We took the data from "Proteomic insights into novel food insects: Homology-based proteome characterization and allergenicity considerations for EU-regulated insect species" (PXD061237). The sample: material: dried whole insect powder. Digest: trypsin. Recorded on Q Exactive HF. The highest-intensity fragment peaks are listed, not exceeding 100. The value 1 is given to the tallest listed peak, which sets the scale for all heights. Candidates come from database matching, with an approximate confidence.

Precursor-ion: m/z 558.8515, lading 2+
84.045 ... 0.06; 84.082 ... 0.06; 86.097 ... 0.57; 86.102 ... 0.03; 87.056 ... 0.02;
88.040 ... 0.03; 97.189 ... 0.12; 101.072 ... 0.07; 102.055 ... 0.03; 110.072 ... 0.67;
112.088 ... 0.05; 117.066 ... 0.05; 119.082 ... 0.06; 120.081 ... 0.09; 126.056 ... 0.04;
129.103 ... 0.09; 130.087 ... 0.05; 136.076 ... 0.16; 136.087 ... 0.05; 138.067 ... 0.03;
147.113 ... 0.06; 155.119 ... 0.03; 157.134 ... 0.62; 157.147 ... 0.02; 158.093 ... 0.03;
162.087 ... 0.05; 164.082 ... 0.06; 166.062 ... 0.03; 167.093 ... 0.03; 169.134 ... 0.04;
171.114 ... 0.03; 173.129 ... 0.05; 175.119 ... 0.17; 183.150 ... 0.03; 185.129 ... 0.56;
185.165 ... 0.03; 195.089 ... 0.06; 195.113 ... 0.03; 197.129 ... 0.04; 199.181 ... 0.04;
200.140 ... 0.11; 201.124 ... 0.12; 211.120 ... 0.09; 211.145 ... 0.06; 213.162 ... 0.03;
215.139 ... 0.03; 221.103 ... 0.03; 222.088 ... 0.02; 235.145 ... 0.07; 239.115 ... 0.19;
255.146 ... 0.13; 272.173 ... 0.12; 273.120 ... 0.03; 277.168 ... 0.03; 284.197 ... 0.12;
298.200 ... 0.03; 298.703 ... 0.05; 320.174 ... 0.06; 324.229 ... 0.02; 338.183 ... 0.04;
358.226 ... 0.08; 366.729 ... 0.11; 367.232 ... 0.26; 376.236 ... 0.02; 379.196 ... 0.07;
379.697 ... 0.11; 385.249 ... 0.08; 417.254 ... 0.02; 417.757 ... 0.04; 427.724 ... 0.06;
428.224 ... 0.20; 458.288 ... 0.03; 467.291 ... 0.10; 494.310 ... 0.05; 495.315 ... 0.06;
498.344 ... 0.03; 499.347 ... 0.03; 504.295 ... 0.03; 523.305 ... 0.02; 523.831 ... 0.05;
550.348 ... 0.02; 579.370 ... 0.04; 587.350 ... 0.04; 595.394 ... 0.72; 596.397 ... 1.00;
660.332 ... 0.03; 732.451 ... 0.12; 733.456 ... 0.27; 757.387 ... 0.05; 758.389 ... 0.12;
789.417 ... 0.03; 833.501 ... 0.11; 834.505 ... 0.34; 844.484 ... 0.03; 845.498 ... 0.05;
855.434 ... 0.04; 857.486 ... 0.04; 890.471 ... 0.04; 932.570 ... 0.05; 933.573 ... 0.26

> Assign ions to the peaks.
175.119 y1 +R | 272.173 y2 +P | 498.344 y4 +LL | 595.394 y5 +P | 298.200 y5 2+ | 833.501 y7 +TH | 417.254 y7 2+ | 932.570 y8 +V | 185.129 b2 +AI | 284.197 b3 +V | 385.249 b4 +T | 366.729 b7 2+ +HPL | 158.093 y1-NH3 | 255.146 y2-NH3 | 367.232 b4-H2O | 504.295 b5-H2O | 157.134 a2 | 173.129 internal-VT-CO | 183.150 internal-PL-CO | 185.165 internal-IV-CO | 201.124 internal-VT | 211.120 internal-TH-CO | 211.145 internal-PL | 213.162 internal-IV | 221.103 internal-TH-H2O | 239.115 internal-TH | 320.174 internal-VTH-H2O | 324.229 internal-PLL | 338.183 internal-VTH | 86.097 imm. L/I | 110.072 imm. H | 112.088 imm. R-NH3

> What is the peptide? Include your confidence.
AIVTHPLLPR, 0.99

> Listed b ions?
b2, b3, b4 and b7.